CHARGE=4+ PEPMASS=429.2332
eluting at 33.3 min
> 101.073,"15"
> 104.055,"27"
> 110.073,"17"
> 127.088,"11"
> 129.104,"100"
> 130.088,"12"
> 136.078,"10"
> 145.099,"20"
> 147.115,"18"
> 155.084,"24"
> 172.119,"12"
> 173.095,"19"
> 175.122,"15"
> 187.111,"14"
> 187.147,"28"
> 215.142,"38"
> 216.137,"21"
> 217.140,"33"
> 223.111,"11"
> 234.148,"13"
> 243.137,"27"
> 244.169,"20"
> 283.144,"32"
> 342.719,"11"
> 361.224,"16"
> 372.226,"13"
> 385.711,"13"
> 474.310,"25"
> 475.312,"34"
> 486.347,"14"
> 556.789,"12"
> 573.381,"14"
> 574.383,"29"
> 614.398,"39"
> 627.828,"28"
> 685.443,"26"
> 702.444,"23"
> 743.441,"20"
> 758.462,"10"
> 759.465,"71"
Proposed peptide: MISKPTDLNHTEISK [60%]
Neutral mass: 1712.904 Da
Explained peaks: 147.115 (y1), 234.148 (y2), 627.828 (y11^2+), 130.088 (y1-NH3), 216.137 (y2-H2O), 217.140 (a2), 104.055 (imm. M), 110.073 (imm. H)

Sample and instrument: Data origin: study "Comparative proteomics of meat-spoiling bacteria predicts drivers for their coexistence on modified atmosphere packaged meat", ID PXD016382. Sample details: material: bacterial cells; medium: meat simulation medium; time: exponential growth phase. Digestion enzyme: trypsin. The mass spectrometer used was Q Exactive HF-X, with HCD as the fragmentation method.